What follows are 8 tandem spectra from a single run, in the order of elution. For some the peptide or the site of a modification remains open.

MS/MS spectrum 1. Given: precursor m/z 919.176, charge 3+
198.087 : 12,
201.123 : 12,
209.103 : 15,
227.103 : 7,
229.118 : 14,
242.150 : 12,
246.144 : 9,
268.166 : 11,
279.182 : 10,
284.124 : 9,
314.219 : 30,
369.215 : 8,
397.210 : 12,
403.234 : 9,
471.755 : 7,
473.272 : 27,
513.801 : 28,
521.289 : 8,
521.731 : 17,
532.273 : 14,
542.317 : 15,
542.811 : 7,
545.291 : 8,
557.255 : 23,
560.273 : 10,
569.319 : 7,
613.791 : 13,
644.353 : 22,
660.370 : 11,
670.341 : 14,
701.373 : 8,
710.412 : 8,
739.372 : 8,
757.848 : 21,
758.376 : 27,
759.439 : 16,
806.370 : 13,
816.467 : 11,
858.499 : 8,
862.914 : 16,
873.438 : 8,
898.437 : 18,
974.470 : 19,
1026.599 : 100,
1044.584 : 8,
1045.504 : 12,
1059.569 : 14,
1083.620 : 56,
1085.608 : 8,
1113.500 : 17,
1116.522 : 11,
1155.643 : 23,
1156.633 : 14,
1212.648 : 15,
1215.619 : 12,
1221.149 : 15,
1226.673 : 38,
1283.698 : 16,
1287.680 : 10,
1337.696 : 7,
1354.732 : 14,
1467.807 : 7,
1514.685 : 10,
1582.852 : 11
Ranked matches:
* KK(+58.01)PEGIYSVIDLQAEPAVVKELDR (very low, 20%)
* K(+58.01)KPEGIYSVIDLQAEPAVVKELDR (very low, 15%)
Annotation for the first candidate: y9 at 1026.60, y11 at 1226.67, y9++ at 513.80, y10 at 1155.64, y6 at 759.44, y22++ at 1221.15, y22-NH3++ at 1212.65, y4 at 532.27, y12 at 1354.73, b10-NH3 at 1156.63, int. PEGI at 397.21, y5 at 660.37, y14 at 1582.85, int. PAV at 268.17, int. PEGIY at 560.27, int. PEG at 284.12, y3 at 403.23, b12++ at 701.37, y7 at 858.50, y13 at 1467.81, y12-NH3 at 1337.70, y10-H2O++ at 569.32

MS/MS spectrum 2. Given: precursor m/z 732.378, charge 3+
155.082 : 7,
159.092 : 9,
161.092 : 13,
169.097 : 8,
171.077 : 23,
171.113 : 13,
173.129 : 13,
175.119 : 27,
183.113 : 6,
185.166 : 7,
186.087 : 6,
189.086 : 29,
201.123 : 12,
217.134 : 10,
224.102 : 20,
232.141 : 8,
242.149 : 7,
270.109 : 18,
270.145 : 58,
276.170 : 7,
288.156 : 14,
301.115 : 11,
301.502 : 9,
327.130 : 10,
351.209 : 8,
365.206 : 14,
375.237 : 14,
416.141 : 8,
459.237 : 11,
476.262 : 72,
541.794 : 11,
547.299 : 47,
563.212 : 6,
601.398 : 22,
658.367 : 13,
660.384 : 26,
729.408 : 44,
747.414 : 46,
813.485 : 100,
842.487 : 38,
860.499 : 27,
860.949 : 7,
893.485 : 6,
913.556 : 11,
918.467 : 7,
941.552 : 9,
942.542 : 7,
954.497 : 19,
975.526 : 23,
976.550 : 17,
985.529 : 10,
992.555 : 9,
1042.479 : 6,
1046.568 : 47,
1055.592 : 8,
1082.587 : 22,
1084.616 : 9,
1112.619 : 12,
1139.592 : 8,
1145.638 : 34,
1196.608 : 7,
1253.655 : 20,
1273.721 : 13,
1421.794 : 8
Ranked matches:
* STVAN(+0.98)GQDFKVADLSLAPFGR selected as M+1 (high, 90%)
Calculated monoisotopic mass: 2193.1066 Da | Explained intensity: 62%
Annotation: y4 at 476.26, b3-H2O at 270.15, y10 at 1046.57, y5 at 547.30, y7 at 747.41, y7-H2O at 729.41, y8-H2O at 842.49, y11 at 1145.64, b2 at 189.09, y1 at 175.12, y8 at 860.50, y6 at 660.38, y9 at 975.53, b2-H2O at 171.08, int. FKV at 375.24, b3 at 288.16, y7-H2O++ at 365.21, y12 at 1273.72, a2 at 161.09, int. VA at 171.11, int. TV-CO at 173.13, int. TV at 201.12, int. N(+0.98)GQ at 301.12, y4-NH3 at 459.24, int. N(+0.98)GQD at 416.14, y2 at 232.14, int. AP at 169.10, y17++ at 918.47, int. FK at 276.17, y16++ at 860.95, int. TV-H2O at 183.11, int. GQ at 186.09

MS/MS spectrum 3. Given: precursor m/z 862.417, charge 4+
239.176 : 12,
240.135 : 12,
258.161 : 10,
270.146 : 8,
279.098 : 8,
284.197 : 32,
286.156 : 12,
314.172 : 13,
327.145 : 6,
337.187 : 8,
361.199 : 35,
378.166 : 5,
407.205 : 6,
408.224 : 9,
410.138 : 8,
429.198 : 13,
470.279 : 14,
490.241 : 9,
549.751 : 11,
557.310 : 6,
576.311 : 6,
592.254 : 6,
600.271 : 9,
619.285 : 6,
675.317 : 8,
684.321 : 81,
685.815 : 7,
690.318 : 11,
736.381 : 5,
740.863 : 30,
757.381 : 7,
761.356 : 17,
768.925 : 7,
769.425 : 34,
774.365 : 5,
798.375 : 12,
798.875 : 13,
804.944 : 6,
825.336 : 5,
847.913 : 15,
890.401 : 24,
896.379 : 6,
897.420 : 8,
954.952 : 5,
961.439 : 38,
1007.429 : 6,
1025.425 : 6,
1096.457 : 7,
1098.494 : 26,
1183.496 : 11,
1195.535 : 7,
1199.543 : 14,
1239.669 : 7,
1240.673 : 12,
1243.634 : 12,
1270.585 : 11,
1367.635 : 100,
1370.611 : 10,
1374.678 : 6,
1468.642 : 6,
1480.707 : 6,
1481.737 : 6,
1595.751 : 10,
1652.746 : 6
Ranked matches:
* ALVWSAEATKGEMYDVVDIPATHAEAAEEWR selected as M+1 (very high, 99%)
Calculated monoisotopic mass: 3444.6296 Da | Explained intensity: 75%
Annotation: y12 at 1367.64, y12++ at 684.32, y8 at 961.44, y2 at 361.20, b3 at 284.20, y13++ at 740.86, y9 at 1098.49, y7 at 890.40, y6 at 761.36, y15++ at 847.91, y10 at 1199.54, b4 at 470.28, y14++ isotope at 798.88, int. DVVD at 429.20, int. DVV at 314.17, int. VW at 286.16, y14++ at 798.38, b12 at 1243.63, y5 at 690.32, y11 at 1270.59, y9++ at 549.75, int. VW-CO at 258.16, y14 at 1595.75, y10++ at 600.27, y3 at 490.24, int. YD at 279.10, int. MYD at 410.14, y12-H2O++ at 675.32, int. PAT at 270.15, b7 at 757.38, y13 at 1480.71, int. PATH at 407.21, b13 at 1374.68, b5 at 557.31, y4 at 619.29, b15 at 1652.75, y17++ at 954.95, int. YDV at 378.17

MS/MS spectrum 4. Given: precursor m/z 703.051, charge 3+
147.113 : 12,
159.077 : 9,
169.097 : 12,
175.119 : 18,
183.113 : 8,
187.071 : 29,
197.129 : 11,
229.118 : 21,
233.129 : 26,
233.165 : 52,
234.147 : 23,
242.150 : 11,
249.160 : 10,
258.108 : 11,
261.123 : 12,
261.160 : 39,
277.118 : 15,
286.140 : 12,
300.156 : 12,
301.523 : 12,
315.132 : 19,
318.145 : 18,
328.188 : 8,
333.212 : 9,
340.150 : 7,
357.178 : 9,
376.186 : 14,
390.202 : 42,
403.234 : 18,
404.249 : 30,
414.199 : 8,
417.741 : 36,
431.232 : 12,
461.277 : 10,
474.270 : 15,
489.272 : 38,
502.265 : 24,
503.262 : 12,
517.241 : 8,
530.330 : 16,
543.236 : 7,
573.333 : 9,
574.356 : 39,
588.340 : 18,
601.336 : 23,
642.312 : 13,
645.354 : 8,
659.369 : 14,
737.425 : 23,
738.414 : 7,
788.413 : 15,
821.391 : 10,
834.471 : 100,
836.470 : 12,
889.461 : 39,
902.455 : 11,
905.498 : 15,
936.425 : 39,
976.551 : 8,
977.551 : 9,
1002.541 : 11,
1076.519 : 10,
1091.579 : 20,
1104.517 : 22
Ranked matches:
* LFEVVGEQIDAAPYGIAVSK selected as M+1 (low, 55%)
* LFEVVGQQIDAAPYGIAVSK selected as M+2 (very low, 30%)
Annotation for the first candidate: y8 at 834.47, a2 at 233.17, b3 at 390.20, y6 at 574.36, b2 at 261.16, b4 at 489.27, y8++ at 417.74, y4 at 404.25, int. GE at 187.07, int. PY-CO at 233.13, int. PYGIA at 502.27, y2 at 234.15, int. PYGIAV at 601.34, y7 at 737.43, int. EV at 229.12, y11 at 1091.58, int. GEQ at 315.13, b5 at 588.34, int. PYG at 318.15, y9 at 905.50, int. FE at 277.12, int. FEV at 376.19, int. PY at 261.12, int. AP at 169.10, int. IDA at 300.16, y1 at 147.11, int. PYGI at 431.23, int. VGE at 286.14, b8 at 902.46, int. EQ at 258.11, int. QI at 242.15, a4 at 461.28, int. QID at 357.18, y10 isotope at 977.55, int. GE-CO at 159.08, y3 at 333.21, y10 at 976.55, int. VGEQ at 414.20, int. EVV at 328.19, b6 at 645.35

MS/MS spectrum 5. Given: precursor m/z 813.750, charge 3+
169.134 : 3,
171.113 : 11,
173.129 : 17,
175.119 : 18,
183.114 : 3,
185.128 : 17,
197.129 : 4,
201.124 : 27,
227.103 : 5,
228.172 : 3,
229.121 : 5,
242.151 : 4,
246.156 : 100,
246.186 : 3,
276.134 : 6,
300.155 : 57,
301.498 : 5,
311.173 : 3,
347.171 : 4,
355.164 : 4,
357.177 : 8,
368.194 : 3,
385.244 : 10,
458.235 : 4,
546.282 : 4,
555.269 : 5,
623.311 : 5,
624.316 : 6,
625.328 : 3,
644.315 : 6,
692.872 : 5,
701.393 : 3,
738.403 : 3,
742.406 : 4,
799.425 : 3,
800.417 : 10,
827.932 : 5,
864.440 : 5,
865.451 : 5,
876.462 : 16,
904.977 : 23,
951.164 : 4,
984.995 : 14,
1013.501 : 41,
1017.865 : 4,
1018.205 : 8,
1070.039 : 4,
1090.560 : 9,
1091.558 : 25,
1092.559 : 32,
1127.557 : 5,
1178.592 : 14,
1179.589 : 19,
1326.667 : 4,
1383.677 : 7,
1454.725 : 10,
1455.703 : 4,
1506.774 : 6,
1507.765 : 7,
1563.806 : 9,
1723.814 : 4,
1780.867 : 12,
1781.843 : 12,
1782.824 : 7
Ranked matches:
* IADIGC(+57.02)GPGNVTALLADRWPDAR selected as M+1 (very high, 99%)
Calculated monoisotopic mass: 2437.2172 Da | Explained intensity: 62%
Annotation: y2 at 246.16, b3 at 300.16, y19++ at 1013.50, int. VT at 201.12, y17++ at 904.98, y1 at 175.12, b2 at 185.13, int. VT-CO at 173.13, y16++ at 876.46, y18++ at 985.00, int. IG at 171.11, y6 at 800.42, int. VTAL at 385.24, int. ADIG at 357.18, b16-NH3 isotope at 1507.77, b16-NH3 at 1506.77, y5 at 644.32, y21++ at 1127.56, y15++ at 827.93, y12++ at 692.87, int. DRWP at 555.27, int. DI at 229.12, y20++ at 1070.04, y4 at 458.24, y13++ at 742.41, y14++ at 799.43, int. VT-H2O at 183.11, int. PGNV at 368.19

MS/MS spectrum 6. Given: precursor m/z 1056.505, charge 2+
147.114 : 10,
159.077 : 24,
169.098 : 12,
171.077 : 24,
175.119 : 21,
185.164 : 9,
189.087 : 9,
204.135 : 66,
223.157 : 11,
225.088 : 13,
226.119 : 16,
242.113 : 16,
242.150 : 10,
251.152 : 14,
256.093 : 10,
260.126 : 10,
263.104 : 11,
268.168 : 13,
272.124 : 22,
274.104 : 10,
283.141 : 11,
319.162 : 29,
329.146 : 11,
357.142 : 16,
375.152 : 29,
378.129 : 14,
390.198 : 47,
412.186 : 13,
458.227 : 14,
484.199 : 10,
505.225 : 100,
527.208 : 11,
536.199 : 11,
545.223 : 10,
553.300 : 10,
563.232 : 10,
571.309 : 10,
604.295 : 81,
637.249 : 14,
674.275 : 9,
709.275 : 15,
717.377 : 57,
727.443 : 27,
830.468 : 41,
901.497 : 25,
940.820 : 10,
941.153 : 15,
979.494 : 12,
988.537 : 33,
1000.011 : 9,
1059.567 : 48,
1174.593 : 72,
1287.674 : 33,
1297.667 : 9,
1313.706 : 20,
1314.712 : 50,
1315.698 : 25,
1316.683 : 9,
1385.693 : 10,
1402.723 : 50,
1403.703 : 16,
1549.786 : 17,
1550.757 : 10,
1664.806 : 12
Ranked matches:
* STTGTDFDLDASALLVDAN(+0.98)GK (very high, 99%)
Calculated monoisotopic mass: 2110.9906 Da | Explained intensity: 67% | From protein: TerD family protein (OGH68_19900, A0ABY6IC04)
Annotation: y5 at 505.23, y6 at 604.30, y12 at 1174.59, y2 at 204.14, y7 at 717.38, y14 at 1402.72, y11 at 1059.57, y4 at 390.20, y8 at 830.47, y13 at 1287.67, y10 at 988.54, y3 at 319.16, int. TGTD at 375.15, y9 at 901.50, int. TG at 159.08, b2-H2O at 171.08, b3-H2O at 272.12, y15 at 1549.79, int. TTG-H2O at 242.11, int. DFD at 378.13, y16 at 1664.81, b4-H2O at 329.15, int. DF at 263.10, int. GTD-H2O at 256.09, int. TTG at 260.13, y14-NH3 at 1385.69, b6 at 563.23, b6-H2O at 545.22, int. GTD at 274.10, y1 at 147.11, b2 at 189.09

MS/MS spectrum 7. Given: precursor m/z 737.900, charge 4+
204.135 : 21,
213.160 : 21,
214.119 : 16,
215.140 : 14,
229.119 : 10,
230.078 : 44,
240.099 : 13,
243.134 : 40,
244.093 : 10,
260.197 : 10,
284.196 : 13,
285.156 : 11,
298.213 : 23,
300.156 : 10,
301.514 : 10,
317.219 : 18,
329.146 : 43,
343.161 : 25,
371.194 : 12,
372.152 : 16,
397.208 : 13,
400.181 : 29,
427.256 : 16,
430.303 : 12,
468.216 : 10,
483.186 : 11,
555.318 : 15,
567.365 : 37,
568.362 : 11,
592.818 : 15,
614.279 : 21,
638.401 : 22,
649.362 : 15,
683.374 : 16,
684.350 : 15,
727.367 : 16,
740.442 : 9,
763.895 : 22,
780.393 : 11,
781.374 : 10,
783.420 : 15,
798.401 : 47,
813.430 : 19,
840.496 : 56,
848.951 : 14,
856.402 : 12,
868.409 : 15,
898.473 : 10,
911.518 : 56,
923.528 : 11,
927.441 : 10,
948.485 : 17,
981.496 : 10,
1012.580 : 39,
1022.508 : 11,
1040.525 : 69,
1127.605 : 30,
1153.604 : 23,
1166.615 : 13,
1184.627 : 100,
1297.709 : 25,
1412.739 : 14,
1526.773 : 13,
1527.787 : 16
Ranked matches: no peptide assigned

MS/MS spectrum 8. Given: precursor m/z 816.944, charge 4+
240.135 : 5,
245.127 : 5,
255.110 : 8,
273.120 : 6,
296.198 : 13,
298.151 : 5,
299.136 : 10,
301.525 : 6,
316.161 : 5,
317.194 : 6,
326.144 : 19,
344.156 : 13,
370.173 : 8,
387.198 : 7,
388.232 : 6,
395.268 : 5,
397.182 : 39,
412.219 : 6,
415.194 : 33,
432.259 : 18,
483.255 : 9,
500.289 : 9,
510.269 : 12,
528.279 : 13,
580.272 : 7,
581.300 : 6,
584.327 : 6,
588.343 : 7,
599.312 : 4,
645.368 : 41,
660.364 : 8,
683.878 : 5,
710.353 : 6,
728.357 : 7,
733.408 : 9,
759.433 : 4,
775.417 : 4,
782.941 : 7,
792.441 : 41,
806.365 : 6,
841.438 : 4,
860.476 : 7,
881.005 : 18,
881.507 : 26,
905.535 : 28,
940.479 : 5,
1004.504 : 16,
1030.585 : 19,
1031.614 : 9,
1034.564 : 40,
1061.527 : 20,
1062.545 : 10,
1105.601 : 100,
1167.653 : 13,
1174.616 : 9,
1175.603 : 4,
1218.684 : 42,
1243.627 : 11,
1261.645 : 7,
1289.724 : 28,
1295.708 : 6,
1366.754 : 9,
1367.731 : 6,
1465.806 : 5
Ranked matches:
* LVDDHPEVVGISLEPVVVAQHGLTVLDASVR selected as M+1 (high, 90%)
Calculated monoisotopic mass: 3262.7561 Da | Explained intensity: 29%
Annotation: y17++ isotope at 881.51, b10 at 1061.53, y10 at 1030.59, y17++ at 881.01, y4 at 432.26, b9 at 1004.50, y11 at 1167.65, int. PVV at 296.20, b12-H2O at 1243.63, b11 at 1174.62, y13 at 1366.75, y14++ at 733.41, y6 at 660.36, y8 at 860.48, y15++ at 782.94, b5 at 580.27, b12 at 1261.65, b7 at 806.37, y12 at 1295.71, y11++ at 584.33, y13++ at 683.88, y14 at 1465.81, b16-H2O++ at 841.44, y7 at 759.43

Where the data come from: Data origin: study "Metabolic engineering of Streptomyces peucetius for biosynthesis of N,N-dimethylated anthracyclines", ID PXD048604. The origin of the sample is Streptomyces peucetius subsp. caesius. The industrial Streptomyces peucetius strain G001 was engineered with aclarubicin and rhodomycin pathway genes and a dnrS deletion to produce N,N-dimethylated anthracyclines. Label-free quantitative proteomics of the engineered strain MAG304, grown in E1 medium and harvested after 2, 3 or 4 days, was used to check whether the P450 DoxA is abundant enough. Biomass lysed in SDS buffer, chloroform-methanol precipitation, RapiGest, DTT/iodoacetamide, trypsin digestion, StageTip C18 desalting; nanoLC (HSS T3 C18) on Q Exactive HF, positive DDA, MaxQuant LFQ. The protein sample was treated with trypsin for digestion. Spectra were recorded on Q Exactive HF using HCD fragmentation.